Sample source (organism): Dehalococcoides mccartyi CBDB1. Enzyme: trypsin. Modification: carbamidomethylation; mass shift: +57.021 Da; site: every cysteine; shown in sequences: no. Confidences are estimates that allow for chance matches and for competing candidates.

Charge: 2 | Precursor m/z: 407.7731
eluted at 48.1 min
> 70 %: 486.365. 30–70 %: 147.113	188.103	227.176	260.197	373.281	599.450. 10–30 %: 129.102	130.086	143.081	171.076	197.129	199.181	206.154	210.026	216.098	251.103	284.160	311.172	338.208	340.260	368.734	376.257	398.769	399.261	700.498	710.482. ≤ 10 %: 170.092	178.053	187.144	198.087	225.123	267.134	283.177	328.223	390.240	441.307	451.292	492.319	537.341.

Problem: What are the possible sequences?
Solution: NTIILIK [99%]

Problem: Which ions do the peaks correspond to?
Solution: y(1)-H2O+ at 129.102, y(1)-NH3+ at 130.086, y(1)+ at 147.113, a(2)+ at 188.103, b(2)-H2O+ at 198.087, internal II-CO at 199.181, b(2)+ at 216.098, internal II at 227.176, y(2)+ at 260.197, b(3)-H2O+ at 311.172, internal TII at 328.223, internal IIL at 340.260, y(3)+ at 373.281, parent-H2O++ at 398.769, parent-NH3++ at 399.261, internal TIIL at 441.307, y(4)+ at 486.365, b(5)-H2O+ at 537.341, y(5)+ at 599.450, y(6)+ at 700.498

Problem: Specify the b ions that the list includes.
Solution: b2.

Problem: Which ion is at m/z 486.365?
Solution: For m/z 486.365, the assignment is y(4)+: the last 4 residues (ILIK), charge 1+.

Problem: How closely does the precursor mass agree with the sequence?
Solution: The theoretical m/z is 407.7735, which gives an error of -0.9 ppm.

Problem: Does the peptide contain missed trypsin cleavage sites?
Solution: No site was missed.